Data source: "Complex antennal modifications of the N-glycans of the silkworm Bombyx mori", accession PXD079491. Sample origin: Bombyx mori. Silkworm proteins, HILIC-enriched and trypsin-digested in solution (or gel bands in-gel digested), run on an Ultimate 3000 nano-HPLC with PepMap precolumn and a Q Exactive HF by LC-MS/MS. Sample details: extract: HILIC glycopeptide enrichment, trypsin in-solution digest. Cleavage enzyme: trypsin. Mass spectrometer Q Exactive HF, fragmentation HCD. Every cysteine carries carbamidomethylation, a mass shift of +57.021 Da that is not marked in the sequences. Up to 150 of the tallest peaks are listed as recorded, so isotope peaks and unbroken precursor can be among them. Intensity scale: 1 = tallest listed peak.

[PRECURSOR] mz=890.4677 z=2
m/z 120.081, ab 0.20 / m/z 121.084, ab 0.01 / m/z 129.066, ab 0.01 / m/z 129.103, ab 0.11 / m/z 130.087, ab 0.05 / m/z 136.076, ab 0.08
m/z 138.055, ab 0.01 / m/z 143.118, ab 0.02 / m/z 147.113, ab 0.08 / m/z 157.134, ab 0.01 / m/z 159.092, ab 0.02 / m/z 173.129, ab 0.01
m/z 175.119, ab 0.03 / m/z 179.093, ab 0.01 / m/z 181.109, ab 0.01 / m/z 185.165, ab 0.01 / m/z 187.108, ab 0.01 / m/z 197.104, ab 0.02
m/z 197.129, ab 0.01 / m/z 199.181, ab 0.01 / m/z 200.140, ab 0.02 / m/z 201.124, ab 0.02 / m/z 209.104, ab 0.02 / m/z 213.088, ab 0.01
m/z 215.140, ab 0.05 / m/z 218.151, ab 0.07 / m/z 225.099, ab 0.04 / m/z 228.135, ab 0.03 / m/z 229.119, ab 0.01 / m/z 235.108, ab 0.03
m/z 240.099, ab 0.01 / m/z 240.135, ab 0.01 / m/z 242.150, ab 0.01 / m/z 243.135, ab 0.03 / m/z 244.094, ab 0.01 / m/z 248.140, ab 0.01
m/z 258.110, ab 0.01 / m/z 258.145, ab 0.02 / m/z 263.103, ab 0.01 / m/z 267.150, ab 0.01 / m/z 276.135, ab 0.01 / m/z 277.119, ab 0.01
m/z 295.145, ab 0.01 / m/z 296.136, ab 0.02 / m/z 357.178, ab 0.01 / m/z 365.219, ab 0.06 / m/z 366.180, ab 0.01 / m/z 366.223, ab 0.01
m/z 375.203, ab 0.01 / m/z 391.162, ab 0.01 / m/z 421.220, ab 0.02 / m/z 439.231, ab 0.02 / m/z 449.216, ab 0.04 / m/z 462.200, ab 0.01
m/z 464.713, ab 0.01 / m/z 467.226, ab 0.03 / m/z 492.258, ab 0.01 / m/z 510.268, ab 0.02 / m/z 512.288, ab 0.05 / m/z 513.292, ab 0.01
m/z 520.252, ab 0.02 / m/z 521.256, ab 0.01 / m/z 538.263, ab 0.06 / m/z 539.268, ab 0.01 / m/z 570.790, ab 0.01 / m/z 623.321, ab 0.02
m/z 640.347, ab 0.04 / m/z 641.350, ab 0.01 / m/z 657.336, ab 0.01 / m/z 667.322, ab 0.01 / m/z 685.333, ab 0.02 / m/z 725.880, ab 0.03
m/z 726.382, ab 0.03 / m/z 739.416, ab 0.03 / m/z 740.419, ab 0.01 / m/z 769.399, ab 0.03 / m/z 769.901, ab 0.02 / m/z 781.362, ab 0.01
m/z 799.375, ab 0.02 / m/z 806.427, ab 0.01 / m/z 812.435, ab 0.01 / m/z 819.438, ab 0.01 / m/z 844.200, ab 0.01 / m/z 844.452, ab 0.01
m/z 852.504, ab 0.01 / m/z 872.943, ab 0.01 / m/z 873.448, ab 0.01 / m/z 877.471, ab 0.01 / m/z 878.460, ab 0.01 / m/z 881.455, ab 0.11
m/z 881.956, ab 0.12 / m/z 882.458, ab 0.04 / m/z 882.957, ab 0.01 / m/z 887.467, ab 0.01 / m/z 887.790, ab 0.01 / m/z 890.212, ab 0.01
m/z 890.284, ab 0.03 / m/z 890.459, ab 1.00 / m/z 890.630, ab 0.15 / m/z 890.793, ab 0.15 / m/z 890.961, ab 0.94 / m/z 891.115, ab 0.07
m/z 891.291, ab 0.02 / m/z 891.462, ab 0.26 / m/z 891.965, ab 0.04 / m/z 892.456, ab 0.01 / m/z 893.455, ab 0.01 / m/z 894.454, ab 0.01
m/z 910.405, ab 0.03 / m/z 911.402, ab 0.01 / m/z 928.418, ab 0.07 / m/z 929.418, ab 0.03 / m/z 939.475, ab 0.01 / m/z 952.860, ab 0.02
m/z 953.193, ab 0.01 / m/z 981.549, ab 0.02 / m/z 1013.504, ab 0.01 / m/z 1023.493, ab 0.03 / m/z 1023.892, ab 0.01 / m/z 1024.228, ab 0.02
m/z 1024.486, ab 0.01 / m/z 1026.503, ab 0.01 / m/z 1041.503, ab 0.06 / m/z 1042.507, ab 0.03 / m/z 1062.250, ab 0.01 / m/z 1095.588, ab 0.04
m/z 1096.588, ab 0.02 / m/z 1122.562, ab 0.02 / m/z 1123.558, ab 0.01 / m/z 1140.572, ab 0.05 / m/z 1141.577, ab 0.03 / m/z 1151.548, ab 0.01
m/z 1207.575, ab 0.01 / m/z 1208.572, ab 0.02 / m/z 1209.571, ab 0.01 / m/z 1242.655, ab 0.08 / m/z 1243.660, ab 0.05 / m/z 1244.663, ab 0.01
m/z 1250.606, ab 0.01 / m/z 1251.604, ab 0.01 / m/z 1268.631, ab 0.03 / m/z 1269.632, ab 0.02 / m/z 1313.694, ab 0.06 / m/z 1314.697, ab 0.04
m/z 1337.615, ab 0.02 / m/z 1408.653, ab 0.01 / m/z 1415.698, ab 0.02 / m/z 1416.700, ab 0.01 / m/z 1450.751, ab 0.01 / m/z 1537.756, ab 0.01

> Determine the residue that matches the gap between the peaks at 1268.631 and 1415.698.
The interval measures 147.067 and matches phenylalanine (F), residue mass 147.068.

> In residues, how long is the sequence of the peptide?
15 residues long.

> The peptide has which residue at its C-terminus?
It is lysine (K).

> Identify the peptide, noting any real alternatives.
ELSHAFNEIVQFFAK 99%

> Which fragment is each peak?
120.081 (Imm-F), 121.084 (Imm-F isotope), 129.103 (y1-H2O), 130.087 (y1-NH3), 147.113 (y1), 181.109 (int HA-CO), 197.104 (int SH-CO), 200.140 (y2-H2O), 201.124 (y2-NH3), 209.104 (int HA), 215.140 (a2), 218.151 (y2), 225.099 (int SH), 228.135 (int VQ), 243.135 (b2), 244.094 (int NE), 248.140 (int QF-CO), 267.150 (int FF-CO), 276.135 (int QF), 295.145 (int FF), 296.136 (int SHA), 357.178 (int NEI), 365.219 (y3), 366.180 (int FFA), 366.223 (y3 isotope), 375.203 (int VQF), 391.162 (int FNE), 439.231 (a4), 449.216 (b4-H2O), 462.200 (int AFNE), 464.713 (b8++), 467.226 (b4), 510.268 (a5), 512.288 (y4), 513.292 (y4 isotope), 520.252 (b5-H2O), 521.256 (b5-H2O isotope), 538.263 (b5), 539.268 (b5 isotope), 570.790 (b10++), 623.321 (y5-NH3), 640.347 (y5), 641.350 (y5 isotope), 657.336 (a6), 667.322 (b6-H2O), 685.333 (b6), 725.880 (y12++), 726.382 (y12++ isotope), 739.416 (y6), 740.419 (y6 isotope), 769.399 (y13++), 769.901 (y13++ isotope), 781.362 (b7-H2O), 799.375 (b7), 852.504 (y7), 881.455 (precursor-H2O++), 881.956 (precursor-H2O++ isotope), 882.458 (precursor-H2O++ 2nd isotope), 882.957 (precursor-H2O++ 3rd isotope), 890.459 (precursor++), 890.961 (precursor++ isotope), 891.462 (precursor++ 2nd isotope), 891.965 (precursor++ 3rd isotope), 910.405 (b8-H2O), 911.402 (b8-H2O isotope), 928.418 (b8), 929.418 (b8 isotope), 981.549 (y8), 1013.504 (a9), 1023.493 (b9-H2O), 1041.503 (b9), 1042.507 (b9 isotope), 1095.588 (y9), 1096.588 (y9 isotope), 1122.562 (b10-H2O), 1123.558 (b10-H2O isotope), 1140.572 (b10), 1141.577 (b10 isotope), 1242.655 (y10), 1243.660 (y10 isotope), 1244.663 (y10 2nd isotope), 1268.631 (b11), 1269.632 (b11 isotope), 1313.694 (y11), 1314.697 (y11 isotope), 1415.698 (b12), 1416.700 (b12 isotope), 1450.751 (y12)

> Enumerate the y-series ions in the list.
y1, y2, y3, y4, y5, y6, y7, y8, y9, y10, y11, y12 and y13.